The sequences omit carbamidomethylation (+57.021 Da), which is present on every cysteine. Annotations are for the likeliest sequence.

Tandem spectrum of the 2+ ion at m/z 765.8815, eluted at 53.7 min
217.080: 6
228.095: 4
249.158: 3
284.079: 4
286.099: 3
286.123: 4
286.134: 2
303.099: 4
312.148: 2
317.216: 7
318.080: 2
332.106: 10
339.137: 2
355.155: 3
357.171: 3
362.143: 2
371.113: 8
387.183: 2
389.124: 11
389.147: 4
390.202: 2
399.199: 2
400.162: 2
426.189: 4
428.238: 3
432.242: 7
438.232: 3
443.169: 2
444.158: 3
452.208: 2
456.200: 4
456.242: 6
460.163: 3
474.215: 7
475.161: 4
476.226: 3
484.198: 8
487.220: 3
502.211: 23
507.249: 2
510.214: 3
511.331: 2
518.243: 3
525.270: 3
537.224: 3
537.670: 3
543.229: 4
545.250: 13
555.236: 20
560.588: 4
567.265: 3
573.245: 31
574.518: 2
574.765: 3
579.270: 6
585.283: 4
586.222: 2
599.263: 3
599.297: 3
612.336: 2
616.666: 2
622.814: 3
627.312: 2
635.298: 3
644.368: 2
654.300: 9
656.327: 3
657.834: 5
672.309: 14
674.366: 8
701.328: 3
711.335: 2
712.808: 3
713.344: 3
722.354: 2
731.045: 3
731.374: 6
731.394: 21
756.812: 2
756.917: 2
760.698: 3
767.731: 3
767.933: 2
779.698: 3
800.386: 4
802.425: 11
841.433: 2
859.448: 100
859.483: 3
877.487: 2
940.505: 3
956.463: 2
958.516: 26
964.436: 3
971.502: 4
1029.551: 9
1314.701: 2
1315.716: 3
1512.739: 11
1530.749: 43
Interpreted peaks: b2 217.080, y3 317.216, b3 332.106, internal DGLA 357.171, b4-H2O 371.113, b4 389.124, y4 432.242, a5 474.215, b5-H2O 484.198, b5 502.211, a6 545.250, b6-H2O 555.236, b6 573.245, b7-H2O 654.300, b7 672.309, y6 674.366, y7 731.394, y8 802.425, y9-H2O 841.433, y9 859.448, y10-H2O 940.505, y10 958.516, y11 1029.551, prec 1530.749
Call: SEDGLAVGAGLEDLGK
Chance of being right: 99%
Lower-ranked matches: none
Chemical formula: C64H107N17O26
Bonds covered: 11 of 15
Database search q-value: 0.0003

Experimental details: Protease: trypsin.